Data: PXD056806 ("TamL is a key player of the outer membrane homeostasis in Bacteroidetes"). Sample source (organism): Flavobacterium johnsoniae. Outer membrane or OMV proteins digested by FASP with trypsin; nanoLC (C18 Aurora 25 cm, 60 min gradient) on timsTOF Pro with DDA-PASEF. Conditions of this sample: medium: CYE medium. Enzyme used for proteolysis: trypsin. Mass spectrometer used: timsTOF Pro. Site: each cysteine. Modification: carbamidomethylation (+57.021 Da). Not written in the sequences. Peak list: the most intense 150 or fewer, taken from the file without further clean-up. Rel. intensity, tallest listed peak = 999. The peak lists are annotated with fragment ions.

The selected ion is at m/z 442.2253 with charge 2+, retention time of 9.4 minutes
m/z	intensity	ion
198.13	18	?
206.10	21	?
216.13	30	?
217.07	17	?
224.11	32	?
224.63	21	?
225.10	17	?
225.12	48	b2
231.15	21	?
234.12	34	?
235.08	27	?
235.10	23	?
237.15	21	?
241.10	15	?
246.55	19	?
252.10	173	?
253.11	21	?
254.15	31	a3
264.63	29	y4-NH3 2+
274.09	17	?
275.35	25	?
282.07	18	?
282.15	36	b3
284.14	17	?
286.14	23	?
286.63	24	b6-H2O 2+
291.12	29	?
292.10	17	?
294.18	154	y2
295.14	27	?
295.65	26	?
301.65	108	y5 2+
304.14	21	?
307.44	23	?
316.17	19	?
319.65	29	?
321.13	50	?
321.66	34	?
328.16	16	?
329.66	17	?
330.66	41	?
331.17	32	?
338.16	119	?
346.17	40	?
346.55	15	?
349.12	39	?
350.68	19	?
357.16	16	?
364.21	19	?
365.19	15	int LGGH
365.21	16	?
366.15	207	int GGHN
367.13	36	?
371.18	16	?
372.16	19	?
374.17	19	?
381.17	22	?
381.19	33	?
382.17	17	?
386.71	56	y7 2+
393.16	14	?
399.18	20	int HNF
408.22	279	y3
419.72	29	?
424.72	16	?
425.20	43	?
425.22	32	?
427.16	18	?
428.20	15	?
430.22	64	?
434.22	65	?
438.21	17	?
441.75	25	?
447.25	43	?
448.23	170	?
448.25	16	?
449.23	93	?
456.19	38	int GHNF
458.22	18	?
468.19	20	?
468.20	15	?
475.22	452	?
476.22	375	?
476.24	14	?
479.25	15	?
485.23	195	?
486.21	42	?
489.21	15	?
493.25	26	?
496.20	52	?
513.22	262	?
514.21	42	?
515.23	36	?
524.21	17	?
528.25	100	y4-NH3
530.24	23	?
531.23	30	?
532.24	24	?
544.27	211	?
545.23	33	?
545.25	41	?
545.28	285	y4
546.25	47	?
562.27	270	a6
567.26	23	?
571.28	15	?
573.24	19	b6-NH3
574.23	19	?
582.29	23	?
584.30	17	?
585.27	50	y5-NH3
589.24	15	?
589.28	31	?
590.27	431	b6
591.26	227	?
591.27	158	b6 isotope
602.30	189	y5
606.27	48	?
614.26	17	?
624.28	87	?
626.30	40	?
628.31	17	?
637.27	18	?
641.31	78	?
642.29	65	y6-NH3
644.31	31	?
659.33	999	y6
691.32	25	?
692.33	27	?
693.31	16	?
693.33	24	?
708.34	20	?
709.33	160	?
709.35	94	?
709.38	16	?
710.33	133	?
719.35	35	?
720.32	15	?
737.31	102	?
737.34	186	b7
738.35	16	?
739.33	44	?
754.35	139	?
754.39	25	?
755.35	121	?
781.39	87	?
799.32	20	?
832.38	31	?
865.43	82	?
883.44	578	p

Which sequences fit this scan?
1. (pyro)-QLGGHNFK	secure, 99%

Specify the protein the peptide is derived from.
TonB-linked outer membrane protein, SusC/RagA family (SAMN05444388_102376, A0A1M5J463), residues 554 to 561; number of other genes with the same peptide: 1.

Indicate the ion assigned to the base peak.
That peak, m/z 659.33, is y6: the last 6 residues (GGHNFK), charge 1+.

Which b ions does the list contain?
b2, b3, b6 and b7.